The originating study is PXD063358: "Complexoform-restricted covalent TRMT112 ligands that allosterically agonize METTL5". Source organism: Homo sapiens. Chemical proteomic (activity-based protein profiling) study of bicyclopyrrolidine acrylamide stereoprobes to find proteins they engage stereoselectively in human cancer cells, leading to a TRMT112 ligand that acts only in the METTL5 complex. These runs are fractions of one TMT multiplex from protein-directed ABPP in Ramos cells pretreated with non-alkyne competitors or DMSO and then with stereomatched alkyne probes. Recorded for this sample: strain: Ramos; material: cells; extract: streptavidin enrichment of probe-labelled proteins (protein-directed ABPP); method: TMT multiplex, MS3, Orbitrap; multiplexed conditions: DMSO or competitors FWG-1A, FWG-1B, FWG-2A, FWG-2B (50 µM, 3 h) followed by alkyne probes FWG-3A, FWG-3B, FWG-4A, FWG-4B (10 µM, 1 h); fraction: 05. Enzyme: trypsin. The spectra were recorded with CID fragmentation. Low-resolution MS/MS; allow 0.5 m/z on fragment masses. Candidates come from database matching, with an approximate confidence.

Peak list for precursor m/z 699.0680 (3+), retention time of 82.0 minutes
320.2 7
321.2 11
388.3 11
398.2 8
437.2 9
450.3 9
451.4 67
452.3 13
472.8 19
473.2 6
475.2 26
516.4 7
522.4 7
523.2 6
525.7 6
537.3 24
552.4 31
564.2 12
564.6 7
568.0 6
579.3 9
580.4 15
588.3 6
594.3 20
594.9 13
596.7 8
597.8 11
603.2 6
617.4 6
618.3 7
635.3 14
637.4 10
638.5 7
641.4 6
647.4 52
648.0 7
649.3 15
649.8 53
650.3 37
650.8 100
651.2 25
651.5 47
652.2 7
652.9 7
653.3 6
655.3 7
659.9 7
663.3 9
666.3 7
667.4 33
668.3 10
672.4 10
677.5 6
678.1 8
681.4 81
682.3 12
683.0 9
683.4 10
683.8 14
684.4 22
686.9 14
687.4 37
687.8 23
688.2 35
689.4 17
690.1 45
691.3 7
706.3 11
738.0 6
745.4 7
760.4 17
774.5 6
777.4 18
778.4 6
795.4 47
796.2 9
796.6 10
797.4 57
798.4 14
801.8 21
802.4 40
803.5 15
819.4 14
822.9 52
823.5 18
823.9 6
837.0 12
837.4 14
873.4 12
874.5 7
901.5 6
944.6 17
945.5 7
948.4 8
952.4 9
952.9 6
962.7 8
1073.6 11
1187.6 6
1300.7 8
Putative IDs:
1) [TMTpro]-QVEVLAENIQDTK[TMTpro] (confidence 99%)
Formula: C79[13C]14H157N19[15N]4O30; Monoisotopic mass: 2094.1818 Da; Error: +0.2 ppm; Matched intensity: 31%; Neutral mass: 2094.182 Da
Interpreted peaks: y4++ 398.2, y1+ 451.4, y1+ isotope 452.3, b6++ 472.8, b7++ 537.3, y2+ 552.4, b8++ 594.3, y3-H2O+ 649.3, b9++ 650.8, y3+ 667.4, b4+ 760.4, y4-H2O+ 777.4, y4+ 795.4, y4+ isotope 796.2, b12++ 822.9, b5+ 873.4, b5+ isotope 874.5, b6+ 944.6, b6+ isotope 945.5, b7+ 1073.6, b8+ 1187.6, b9+ 1300.7